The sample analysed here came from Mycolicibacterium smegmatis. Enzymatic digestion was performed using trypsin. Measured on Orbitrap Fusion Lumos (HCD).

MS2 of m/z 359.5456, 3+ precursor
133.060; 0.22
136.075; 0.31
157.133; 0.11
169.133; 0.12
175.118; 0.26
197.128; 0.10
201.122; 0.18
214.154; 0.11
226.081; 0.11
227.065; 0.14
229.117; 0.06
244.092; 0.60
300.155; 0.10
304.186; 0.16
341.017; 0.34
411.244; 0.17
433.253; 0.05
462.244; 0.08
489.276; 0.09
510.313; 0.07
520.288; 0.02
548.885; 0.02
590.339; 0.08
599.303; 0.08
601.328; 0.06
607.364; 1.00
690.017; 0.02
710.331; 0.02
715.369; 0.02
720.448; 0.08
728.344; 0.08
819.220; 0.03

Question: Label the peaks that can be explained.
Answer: 169.133 internal PV-CO, 175.118 y(1), 197.128 internal PV, 201.122 a(2), 229.117 b(2), 244.092 internal DQ, 304.186 y(5)^2, 411.244 y(3), 433.253 internal PVHV, 510.313 y(4), 590.339 y(5)-NH3, 607.364 y(5), 720.448 y(6)

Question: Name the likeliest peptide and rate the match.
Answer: IDQIPVHVR
Confidence: 99%
Other contenders: nothing close

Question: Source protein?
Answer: Penicillin-binding protein 1A (ponA1, A0R7G2), residues 136 to 144.